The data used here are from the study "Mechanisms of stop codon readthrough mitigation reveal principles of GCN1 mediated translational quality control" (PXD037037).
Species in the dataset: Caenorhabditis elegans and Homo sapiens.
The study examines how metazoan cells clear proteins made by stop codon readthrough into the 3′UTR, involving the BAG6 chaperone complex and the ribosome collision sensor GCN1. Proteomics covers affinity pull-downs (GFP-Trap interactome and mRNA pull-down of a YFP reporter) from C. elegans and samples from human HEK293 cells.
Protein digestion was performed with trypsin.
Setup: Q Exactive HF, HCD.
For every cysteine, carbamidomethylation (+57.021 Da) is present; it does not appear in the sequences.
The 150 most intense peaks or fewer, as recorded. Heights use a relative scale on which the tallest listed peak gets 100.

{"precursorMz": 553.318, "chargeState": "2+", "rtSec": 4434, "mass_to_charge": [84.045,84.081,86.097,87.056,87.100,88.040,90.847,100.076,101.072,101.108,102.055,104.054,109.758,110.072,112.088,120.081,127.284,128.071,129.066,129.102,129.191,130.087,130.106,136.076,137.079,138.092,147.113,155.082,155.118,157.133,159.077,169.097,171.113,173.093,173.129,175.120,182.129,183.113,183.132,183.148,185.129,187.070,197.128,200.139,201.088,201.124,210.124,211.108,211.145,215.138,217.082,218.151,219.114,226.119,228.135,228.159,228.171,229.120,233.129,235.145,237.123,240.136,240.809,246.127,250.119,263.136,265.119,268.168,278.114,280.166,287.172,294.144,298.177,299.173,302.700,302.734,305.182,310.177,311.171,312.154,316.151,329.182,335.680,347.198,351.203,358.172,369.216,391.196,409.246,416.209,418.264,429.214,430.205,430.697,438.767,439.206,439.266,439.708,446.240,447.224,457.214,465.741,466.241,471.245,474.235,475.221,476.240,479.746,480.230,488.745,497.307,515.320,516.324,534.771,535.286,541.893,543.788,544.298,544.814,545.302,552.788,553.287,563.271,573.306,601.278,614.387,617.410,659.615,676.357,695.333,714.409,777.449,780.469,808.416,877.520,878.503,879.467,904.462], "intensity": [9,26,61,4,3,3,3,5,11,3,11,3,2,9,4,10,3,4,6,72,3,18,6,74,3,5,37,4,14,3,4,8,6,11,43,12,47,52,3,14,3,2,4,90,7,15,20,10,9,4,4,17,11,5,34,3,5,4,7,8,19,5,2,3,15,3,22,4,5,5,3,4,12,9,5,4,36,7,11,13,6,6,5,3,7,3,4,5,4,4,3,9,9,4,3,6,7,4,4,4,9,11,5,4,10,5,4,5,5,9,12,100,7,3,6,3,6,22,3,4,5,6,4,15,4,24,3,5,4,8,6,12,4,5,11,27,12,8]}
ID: QVTYVPLSAK - 0.99
Mods: none
Calculated mass: 1104.6179 Da
Matched intensity: 57%
Bonds covered: 8 of 9
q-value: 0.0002
Protein match: Aspartic protease 1 (asp-1, G5EEI4)
Position in protein: 243-252
Taxon: Caenorhabditis elegans
Peaks accounted for:
imm(Q-NH3) 84.045
imm(K-NH3) 84.081
imm(L/I) 86.097
imm(L/I) isotope 87.100
a1 101.072
imm(K) 101.108
y1-H2O 129.102
y1-NH3 130.087
y1-H2O isotope 130.106
imm(Y) 136.076
imm(Y) isotope 137.079
y1 147.113
SA internal 159.077
PL-CO internal 183.148
VP internal 197.128
a2 200.139
y2-NH3 201.124
b2-H2O 210.124
b2-NH3 211.108
PL internal 211.145
y2 218.151
b2 228.135
TY-CO internal 237.123
TY internal 265.119
PLS-H2O internal 280.166
y3-H2O 287.172
PLS internal 298.177
y3 305.182
b3-H2O 311.171
b3-NH3 312.154
b3 329.182
PLSA internal 369.216
y4 418.264
b4-H2O 474.235
b4-NH3 475.221
y5-H2O 497.307
y5 515.320
y5 isotope 516.324
b5-H2O 573.306
y6 614.387
y7 777.449
y8 878.503
Probably mixed in: NLAIGDNVYK (2+, m/z 553.80): b3 299.173, y2 310.177, y3 409.246, y6 695.333, y7 808.416